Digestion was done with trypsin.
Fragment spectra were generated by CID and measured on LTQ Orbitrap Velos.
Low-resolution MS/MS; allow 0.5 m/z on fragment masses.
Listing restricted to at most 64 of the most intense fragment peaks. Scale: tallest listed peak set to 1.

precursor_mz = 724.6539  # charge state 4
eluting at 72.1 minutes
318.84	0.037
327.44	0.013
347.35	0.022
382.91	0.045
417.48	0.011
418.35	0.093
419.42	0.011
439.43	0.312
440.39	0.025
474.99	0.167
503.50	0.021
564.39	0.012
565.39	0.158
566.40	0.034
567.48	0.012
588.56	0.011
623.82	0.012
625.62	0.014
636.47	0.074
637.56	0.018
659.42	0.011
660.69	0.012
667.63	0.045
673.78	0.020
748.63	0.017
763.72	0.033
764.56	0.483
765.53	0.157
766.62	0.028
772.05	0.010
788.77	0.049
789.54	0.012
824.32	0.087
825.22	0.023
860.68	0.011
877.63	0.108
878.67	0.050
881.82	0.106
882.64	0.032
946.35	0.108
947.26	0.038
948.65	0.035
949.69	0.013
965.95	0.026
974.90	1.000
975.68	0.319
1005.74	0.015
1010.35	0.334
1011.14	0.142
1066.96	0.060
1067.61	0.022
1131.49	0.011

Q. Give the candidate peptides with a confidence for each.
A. (itraq8)-LFAQLAGEDAEISAFELQTILRR
Estimated probability: 99%

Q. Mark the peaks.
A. b1 = 418.35, b1 iso1 = 419.42, b5 2+ or y11-H2O 3+ = 439.43, b6 2+ = 474.99, b2 = 565.39, b2 iso1 = 566.40, b3 = 636.47, b3 iso1 = 637.56, y11 2+ = 667.63, b4 = 764.56, b4 iso1 = 765.53, y13 2+ = 788.77, y14 2+ = 824.32, b5 = 877.63, b5 iso1 = 878.67, y15 2+ = 881.82, y16 2+ = 946.35, b6 = 948.65, b6 iso1 = 949.69, y17 2+ = 974.90, y18 2+ = 1010.35